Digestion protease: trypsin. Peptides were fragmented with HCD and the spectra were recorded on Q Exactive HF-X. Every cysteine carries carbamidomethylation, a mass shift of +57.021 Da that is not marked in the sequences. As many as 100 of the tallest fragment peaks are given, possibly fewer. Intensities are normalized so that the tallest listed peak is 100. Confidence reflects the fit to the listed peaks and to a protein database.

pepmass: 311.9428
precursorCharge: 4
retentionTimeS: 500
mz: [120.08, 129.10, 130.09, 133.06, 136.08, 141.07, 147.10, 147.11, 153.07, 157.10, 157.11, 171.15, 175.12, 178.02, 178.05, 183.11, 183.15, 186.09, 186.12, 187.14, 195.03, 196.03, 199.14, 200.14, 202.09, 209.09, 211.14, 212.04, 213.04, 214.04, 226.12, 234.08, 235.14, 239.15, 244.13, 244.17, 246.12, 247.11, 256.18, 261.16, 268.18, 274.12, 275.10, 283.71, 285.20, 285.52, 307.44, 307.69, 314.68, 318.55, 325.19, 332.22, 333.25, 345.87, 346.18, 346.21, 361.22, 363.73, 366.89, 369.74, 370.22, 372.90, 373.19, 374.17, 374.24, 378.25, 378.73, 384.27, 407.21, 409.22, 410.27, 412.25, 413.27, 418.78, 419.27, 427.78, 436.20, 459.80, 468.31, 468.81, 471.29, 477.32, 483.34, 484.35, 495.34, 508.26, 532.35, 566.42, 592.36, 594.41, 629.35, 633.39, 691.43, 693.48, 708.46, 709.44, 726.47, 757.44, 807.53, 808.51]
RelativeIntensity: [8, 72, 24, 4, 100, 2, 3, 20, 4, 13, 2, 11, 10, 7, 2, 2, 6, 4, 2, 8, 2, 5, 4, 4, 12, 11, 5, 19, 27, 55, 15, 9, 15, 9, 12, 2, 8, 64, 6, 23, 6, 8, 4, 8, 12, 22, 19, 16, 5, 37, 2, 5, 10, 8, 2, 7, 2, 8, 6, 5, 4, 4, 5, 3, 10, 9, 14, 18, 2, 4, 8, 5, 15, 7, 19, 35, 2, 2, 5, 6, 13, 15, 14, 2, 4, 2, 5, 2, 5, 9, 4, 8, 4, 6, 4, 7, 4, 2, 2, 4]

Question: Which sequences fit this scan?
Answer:
1. QYVVRKPLNK (confident)

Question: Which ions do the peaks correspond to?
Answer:
- 129.10: y1-18
- 130.09: y1-17
- 136.08: Y immonium
- 147.11: y1
- 244.13: y2-17
- 261.16: y2
- 274.12: b2-18
- 275.10: b2-17
- 285.52: y7^3+
- 307.44: p-18^4+
- 307.69: p-17^4+
- 314.68: b5-18^2+
- 318.55: y8^3+
- 325.19: internal-PLN
- 366.89: b9^3+
- 369.74: y6-17^2+
- 372.90: y9^3+
- 373.19: b3-18
- 374.17: b3-17
- 374.24: y3
- 378.25: y6^2+
- 378.73: b6-18^2+
- 384.27: internal-VRK
- 419.27: y7-17^2+
- 427.78: y7^2+
- 468.81: y8-17^2+
- 471.29: y4
- 477.32: y8^2+
- 483.34: internal-VVRK
- 495.34: internal-RKPL
- 629.35: b5-17
- 757.44: b6-17

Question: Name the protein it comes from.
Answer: Small ribosomal subunit protein eS6 (Rps6, P62754), residues 155 to 164.

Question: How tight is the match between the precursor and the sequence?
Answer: Computed m/z 311.9423, giving +1.6 ppm error.

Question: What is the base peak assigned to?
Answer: Peak at m/z 136.08, assigned Y immonium: the immonium ion of tyrosine.

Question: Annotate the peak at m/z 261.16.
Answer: The peak at m/z 261.16 is y2: the last 2 residues (NK), charge 1+.